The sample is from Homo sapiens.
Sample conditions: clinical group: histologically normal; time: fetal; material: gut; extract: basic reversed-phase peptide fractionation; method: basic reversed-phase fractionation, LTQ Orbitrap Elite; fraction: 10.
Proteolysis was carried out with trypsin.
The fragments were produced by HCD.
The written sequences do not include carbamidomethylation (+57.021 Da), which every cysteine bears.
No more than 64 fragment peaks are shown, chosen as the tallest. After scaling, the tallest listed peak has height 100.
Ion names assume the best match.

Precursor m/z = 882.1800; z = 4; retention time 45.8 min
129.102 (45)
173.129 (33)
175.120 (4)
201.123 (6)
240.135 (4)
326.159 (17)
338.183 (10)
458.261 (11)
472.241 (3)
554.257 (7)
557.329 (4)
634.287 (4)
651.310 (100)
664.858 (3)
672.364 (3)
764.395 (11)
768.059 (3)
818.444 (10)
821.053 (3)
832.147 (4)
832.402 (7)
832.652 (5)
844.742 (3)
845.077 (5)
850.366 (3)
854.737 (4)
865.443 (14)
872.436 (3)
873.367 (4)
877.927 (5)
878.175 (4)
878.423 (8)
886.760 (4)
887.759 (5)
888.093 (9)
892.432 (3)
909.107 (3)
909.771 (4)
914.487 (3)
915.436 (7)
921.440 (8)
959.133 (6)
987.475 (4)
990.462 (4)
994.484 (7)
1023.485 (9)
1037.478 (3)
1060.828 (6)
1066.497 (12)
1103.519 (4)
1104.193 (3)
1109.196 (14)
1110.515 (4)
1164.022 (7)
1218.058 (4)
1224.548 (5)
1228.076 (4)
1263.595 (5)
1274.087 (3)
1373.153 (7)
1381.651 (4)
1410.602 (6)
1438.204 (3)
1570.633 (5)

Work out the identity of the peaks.
175.120 y1 +R, 338.183 y2 +Y, 554.257 y4 +SE, 651.310 y5 +P, 326.159 y5 2+, 764.395 y6 +I, 865.443 y7 +T, 994.484 y8 +E, 1224.548 y10 +DD, 1410.602 y12 +GE, 1570.633 y13 +C, 1164.022 y19 2+, 1228.076 y20 2+ +K, 1263.595 y21 2+ +A, 909.107 y23 3+ +AK, 990.462 y25 3+ +DE, 1023.485 y26 3+ +V, 1066.497 y27 3+ +E, 1109.196 y28 3+ +K, 832.147 y28 4+, 201.123 b2 +SI, 458.261 b4 +KE, 557.329 b5 +V, 872.436 b8 +DEA, 664.858 b12 2+, 914.487 b16 2+, 768.059 b20 3+, 844.742 b22 3+ +DD, 887.759 b23 3+ +E, 1381.651 b24 2+ +T, 921.440 b24 3+, 1438.204 b25 2+ +I, 959.133 b25 3+, 634.287 y5-NH3, 1373.153 b24-NH3 2+, 173.129 a2, 877.927 prec-NH3 4+, 472.241 internal-KEVD, 832.402 y28 4+ 13C, 832.652 y28 4+ 13C2, 845.077 b22 3+ 13C, 878.175 prec-NH3 4+ 13C, 878.423 prec-NH3 4+ 13C2, 888.093 b23 3+ 13C

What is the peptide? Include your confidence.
{"SIKEVDEAKAKEEKLEKCGEDDETIPSEYR": "99%"}